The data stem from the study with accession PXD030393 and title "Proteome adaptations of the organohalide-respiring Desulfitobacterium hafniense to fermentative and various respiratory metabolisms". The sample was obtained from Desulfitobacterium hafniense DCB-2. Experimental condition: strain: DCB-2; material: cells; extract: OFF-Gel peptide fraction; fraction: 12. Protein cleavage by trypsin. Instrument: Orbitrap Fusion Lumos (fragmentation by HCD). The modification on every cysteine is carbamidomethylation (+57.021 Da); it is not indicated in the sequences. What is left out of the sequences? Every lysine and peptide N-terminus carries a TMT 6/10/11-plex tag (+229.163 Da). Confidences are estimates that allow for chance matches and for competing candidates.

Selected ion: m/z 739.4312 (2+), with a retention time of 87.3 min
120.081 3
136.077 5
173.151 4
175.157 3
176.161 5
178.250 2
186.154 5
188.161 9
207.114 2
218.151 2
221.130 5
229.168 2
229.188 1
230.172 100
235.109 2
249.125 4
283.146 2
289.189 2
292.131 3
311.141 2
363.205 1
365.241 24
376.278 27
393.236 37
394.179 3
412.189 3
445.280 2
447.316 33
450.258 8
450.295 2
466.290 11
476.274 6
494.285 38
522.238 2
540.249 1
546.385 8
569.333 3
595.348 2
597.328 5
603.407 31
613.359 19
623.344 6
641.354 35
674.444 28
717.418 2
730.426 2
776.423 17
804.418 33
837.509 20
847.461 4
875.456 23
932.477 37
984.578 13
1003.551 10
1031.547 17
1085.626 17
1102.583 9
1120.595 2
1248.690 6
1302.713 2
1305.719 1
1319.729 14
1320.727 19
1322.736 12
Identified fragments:
y1	376.28
y2	447.32
y3	546.39
y4	603.41
y5	674.44
y6	837.51
y7	984.58
y8	1085.63
b1	393.24
b2	494.29
b3	641.35
b4	804.42
b5	875.46
b6	932.48
b7	1031.55
b8	1102.58
b2-H2O	476.27
b3-H2O	623.34
a1	365.24
a2	466.29
a3	613.36
a4	776.42
a5	847.46
a7	1003.55
prec-H2O(2+)	730.43
int(YA-CO)	207.11
int(TF-CO)	221.13
int(YA)	235.11
int(TF)	249.13
int(FY-CO)	283.15
int(YAG)	292.13
int(FY)	311.14
int(TFY-H2O)	394.18
int(TFY)	412.19
imm F	120.08
imm Y	136.08
whole tag	230.17
Best hit: YTFYAGVAK (confidence 0.99)
Error: +6.5 ppm
Share of listed intensity explained: 84%
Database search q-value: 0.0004
Neutral mass: 1476.848 Da
Stretches of unproven order: none